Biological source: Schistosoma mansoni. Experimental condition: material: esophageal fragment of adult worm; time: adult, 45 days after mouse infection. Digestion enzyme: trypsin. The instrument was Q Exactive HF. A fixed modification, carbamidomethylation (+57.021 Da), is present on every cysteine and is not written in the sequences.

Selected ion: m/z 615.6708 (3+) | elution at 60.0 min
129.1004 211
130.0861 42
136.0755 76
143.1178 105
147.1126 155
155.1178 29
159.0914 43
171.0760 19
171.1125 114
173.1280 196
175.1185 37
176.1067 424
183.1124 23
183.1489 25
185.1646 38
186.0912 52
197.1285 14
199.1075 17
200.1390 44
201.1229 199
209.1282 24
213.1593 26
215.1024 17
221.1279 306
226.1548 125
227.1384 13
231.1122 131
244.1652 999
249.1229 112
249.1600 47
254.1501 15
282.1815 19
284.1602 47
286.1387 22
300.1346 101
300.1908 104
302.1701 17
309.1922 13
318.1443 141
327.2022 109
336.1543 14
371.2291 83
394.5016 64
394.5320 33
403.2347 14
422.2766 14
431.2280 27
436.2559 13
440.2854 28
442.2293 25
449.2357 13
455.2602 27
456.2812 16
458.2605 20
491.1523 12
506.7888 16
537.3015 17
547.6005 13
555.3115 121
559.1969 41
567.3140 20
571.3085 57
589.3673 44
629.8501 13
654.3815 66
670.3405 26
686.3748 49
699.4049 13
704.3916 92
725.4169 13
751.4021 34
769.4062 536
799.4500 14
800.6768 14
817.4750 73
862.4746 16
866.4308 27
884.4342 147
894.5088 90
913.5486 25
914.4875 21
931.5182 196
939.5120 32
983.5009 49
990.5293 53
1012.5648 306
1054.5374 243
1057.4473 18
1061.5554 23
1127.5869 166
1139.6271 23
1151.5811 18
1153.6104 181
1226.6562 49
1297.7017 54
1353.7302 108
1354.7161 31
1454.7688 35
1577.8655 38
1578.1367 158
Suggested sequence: FTSLVAVDPTKLDVDPK [very strong, 99%]
Mods: none
Precursor mass error: -1.4 ppm
Share of listed intensity explained: 46%
Cleavages seen: 11 of 16
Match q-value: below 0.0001
From protein: Putative vacuolar protein sorting 26, vps26 (A0A3Q0KV65)
Residues: 617-633
Organism: Schistosoma mansoni
Precursor neutral mass: 1843.991 Da
Residues the ladder does not order: F1-T2, P9-K11, L12-D13, V14-D15
Fragment matches: y1-H2O = 129.1004 | y1-NH3 = 130.0861 | y1 = 147.1126 | a2 = 221.1279 | y2-H2O = 226.1548 | y2-NH3 = 227.1384 | b2-H2O = 231.1122 | y2 = 244.1652 | b2 = 249.1229 | internal-SLV-H2O = 282.1815 | internal-TSL-H2O = 284.1602 | internal-AVD = 286.1387 | internal-SLV = 300.1908 | internal-TSL = 302.1701 | internal-PTK-H2O = 309.1922 | b3-H2O = 318.1443 | internal-PTK = 327.2022 | b3 = 336.1543 | internal-SLVA = 371.2291 | b4-H2O = 431.2280 | internal-PTKL = 440.2854 | internal-DPTK = 442.2293 | b4 = 449.2357 | internal-KLDV = 456.2812 | y4 = 458.2605 | y9++ = 506.7888 | internal-PTKLD = 555.3115 | b11-H2O++ = 571.3085 | internal-PTKLDV = 654.3815 | y6 = 686.3748 | y9 = 1012.5648 | y10 = 1127.5869 | y11 = 1226.6562 | y12 = 1297.7017
Probably co-isolated: DAINLDTLTVR [z=2] - y1 = 175.1185 | y5 = 589.3673 | y6 = 704.3916 | y7 = 817.4750 | y8 = 931.5182